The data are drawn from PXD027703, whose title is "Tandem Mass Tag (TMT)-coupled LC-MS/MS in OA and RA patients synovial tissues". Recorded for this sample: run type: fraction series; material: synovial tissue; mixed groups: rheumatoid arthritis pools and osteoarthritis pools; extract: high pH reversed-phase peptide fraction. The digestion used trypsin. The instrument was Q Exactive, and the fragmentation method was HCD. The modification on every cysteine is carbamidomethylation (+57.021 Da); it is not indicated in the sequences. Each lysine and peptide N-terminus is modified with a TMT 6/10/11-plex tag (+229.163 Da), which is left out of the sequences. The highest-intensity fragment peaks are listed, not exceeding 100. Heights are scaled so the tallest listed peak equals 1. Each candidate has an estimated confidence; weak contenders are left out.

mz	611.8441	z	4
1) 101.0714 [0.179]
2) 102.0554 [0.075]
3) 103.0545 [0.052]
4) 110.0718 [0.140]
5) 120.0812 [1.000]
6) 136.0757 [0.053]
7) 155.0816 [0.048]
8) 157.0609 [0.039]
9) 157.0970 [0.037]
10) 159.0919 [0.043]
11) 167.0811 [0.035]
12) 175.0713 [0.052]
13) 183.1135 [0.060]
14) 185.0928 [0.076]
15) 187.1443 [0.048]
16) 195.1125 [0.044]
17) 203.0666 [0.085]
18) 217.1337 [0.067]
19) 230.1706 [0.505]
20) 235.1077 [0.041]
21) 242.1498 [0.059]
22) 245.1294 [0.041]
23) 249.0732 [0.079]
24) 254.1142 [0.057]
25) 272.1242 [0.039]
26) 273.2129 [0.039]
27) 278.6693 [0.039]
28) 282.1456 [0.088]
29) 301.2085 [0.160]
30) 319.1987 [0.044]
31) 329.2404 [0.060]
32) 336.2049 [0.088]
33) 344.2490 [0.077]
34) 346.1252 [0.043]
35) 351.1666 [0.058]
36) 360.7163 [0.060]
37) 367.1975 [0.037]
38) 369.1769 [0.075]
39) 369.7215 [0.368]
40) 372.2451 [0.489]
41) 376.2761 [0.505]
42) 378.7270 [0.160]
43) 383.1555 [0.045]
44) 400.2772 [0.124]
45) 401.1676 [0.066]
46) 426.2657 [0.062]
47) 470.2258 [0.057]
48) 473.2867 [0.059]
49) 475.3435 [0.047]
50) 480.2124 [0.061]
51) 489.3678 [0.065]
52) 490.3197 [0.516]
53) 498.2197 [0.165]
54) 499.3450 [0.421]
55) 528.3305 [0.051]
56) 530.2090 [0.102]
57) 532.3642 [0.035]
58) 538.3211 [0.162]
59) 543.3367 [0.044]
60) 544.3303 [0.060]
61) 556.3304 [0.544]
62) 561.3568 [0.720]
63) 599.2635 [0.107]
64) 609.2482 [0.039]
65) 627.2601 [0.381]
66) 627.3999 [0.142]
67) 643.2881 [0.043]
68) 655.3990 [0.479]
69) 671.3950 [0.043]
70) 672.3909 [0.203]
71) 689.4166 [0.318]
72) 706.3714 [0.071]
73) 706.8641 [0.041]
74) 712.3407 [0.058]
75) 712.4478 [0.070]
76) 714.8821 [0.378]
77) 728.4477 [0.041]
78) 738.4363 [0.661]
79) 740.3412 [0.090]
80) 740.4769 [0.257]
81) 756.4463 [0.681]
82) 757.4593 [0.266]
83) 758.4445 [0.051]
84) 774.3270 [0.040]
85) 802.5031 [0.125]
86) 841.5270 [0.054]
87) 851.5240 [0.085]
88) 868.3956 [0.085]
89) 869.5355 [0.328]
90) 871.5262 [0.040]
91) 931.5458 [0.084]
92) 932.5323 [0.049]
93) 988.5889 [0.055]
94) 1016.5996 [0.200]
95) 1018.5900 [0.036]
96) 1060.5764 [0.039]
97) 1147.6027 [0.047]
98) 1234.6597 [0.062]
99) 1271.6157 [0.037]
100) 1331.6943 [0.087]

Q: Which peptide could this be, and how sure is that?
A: AAPSVTLFPPSSEELQANK
Est. probability: 99%

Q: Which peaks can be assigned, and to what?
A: imm. Q (101.0714) | imm. E (102.0554) | imm. F (120.0812) | internal SS-H2O (157.0609) | internal PS-CO (157.0970) | internal PS-H2O (167.0811) | internal SS (175.0713) | internal PS (185.0928) | internal PP (195.1125) | internal FP-CO (217.1337) | whole tag (230.1706) | internal LQ (242.1498) | internal FP (245.1294) | internal PSS-H2O (254.1142) | internal PSS (272.1242) | a1 (273.2129) | internal PPS (282.1456) | b1 (301.2085) | a2 (344.2490) | internal SEE (346.1252) | internal PPSS (369.1769) | b2 (372.2451) | y1 (376.2761) | internal PSSE (401.1676) | y2 (490.3197) | internal PPSSE (498.2197) | internal PSSEE (530.2090) | b4-H2O (538.3211) | y3-NH3 (544.3303) | b4 (556.3304) | y3 (561.3568) | internal PPSSEE (627.2601) | a5 (627.3999) | b5 (655.3990) | y4-NH3 (672.3909) | y4 (689.4166) | y11-NH3++ (706.3714) | y11++ (714.8821) | a6 (728.4477) | b6-H2O (738.4363) | b6 (756.4463) | y5 (802.5031) | b7-H2O (851.5240) | b7 (869.5355) | y6 (931.5458) | b8 (1016.5996) | y7 (1060.5764) | y9 (1234.6597) | y10 (1331.6943)